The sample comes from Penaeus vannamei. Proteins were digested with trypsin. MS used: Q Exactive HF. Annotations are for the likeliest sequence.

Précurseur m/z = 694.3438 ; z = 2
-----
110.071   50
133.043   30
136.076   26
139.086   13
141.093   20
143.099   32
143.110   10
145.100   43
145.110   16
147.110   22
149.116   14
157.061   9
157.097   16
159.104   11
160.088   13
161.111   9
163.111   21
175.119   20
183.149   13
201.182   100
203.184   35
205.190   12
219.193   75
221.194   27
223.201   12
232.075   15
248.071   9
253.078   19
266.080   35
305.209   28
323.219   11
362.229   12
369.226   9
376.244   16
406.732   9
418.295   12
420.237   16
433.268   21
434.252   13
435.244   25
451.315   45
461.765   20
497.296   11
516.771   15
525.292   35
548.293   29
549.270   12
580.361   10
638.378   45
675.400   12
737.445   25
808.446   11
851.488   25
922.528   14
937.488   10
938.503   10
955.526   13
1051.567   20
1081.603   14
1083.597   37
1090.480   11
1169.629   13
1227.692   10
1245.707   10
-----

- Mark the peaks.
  {"y2 +C[Carbamidomethyl]S": 266.080, "b1 +[iTRAQ8plex]-G": 362.229, "b2 +Y": 525.292, "b3 +I": 638.378, "b4 +V": 737.445, "b5 +N": 851.488, "b6 +A": 922.528, "b7 +E": 1051.567, "y2-H2O": 248.071, "a2": 497.296, "C(cam) immonium": 133.043, "Y immonium": 136.076, "cleaved tag": 305.209}

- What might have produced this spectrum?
    [iTRAQ8plex]-GYIVNAEAC[Carbamidomethyl]S, 99%